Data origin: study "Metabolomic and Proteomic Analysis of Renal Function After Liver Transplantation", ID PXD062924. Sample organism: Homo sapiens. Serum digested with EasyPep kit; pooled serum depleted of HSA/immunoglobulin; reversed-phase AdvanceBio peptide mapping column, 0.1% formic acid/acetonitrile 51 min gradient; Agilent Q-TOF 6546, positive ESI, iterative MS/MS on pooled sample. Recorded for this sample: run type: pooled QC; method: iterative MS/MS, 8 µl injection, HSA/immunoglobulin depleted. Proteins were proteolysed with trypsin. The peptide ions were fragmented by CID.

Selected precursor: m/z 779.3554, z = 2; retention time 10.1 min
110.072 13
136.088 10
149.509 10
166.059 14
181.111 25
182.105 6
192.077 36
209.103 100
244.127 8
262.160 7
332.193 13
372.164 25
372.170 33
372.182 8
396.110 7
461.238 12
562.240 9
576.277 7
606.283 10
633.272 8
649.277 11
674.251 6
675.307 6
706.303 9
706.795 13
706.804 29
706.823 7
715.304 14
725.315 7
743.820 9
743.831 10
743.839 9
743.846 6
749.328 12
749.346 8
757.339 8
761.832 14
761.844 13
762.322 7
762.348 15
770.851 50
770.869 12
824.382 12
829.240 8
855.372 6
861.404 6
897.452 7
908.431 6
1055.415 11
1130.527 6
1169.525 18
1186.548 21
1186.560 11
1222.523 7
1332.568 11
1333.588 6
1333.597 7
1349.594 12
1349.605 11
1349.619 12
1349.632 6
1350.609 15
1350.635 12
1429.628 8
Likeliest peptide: AHYGGFTVQNEANK with a sodium ion in place of a proton (+21.982 Da); the site is not settled
Confidence in the match: 90%
Protein match: Fibrinogen beta chain (FGB, P02675)
Fragment matches:
| m/z | ion |
|---|---|
| 110.072 | immonium H |
| 181.111 | a2 |
| 209.103 | b2 |
| 244.127 | y2-NH3 |
| 332.193 | y3 |
| 372.164 | b3 |
| 633.272 | b6 |
| 649.277 | b12²⁺ |
| 675.307 | y12²⁺ |
| 706.303 | b13²⁺ |
| 725.315 | y6 |
| 743.839 | y13²⁺ |
| 770.851 | precursor-NH3²⁺ |
| 824.382 | y7 |
| 1169.525 | y11-NH3 |
| 1186.548 | y11 |
| 1332.568 | y12-NH3 |
| 1349.605 | y12 |
| 1350.609 | y12 13C |